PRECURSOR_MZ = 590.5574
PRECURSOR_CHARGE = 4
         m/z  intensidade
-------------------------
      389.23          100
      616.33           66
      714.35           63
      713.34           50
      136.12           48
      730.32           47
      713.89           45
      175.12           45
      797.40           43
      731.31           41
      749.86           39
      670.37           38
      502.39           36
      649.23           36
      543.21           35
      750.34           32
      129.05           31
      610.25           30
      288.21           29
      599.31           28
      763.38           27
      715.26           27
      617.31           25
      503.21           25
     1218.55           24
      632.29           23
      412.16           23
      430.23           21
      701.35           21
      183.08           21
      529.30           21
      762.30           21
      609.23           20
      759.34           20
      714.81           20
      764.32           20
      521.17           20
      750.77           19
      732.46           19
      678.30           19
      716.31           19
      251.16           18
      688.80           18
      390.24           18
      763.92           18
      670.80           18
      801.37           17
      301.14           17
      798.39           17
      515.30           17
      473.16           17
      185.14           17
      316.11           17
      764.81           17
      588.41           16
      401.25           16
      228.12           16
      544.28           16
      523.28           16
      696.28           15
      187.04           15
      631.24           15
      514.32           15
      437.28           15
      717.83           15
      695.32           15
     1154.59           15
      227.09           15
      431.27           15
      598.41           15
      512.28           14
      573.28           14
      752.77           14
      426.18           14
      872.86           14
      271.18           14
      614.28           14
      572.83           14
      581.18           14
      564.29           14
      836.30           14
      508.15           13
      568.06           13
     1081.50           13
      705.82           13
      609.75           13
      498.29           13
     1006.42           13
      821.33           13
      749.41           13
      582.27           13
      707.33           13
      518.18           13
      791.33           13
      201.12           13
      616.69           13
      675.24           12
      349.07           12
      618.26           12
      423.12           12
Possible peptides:
1) KVSDLYDM[+15.9949]IHPNSLNNLTIR [99%]
Mods: oxidation on M8
Theoretical neutral mass: 2358.2002 Da
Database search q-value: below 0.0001
Protein match: 1-Cys peroxiredoxin (Tery_5038, Q10UX6)
Position in protein: 103-122
Species: Trichodesmium erythraeum
Peak labels: 136.12: immonium Y, 175.12: y1, 228.12: b2, 271.18: y2-NH3, 288.21: y2, 389.23: y3, 390.24: y3 iso1, 412.16: b4-H2O, 430.23: b4, 502.39: y4, 515.30: a5, 543.21: b5, 544.28: b5 iso1, 599.31: y5-NH3, 610.25: b10++, 616.33: y5, 696.28: y12++, 713.34: y6-NH3, 730.32: y6, 749.86: b13-H2O++, 759.34: b13++, 821.33: b7, 872.86: b15++, 1081.50: b9, 1218.55: b10

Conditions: This one is from Trichodesmium erythraeum IMS101. Conditions of this sample: strain: IMS101. Digested with trypsin. The mass spectrometer used for acquisition was Orbitrap Fusion. Low-resolution MS/MS; allow 0.5 m/z on fragment masses.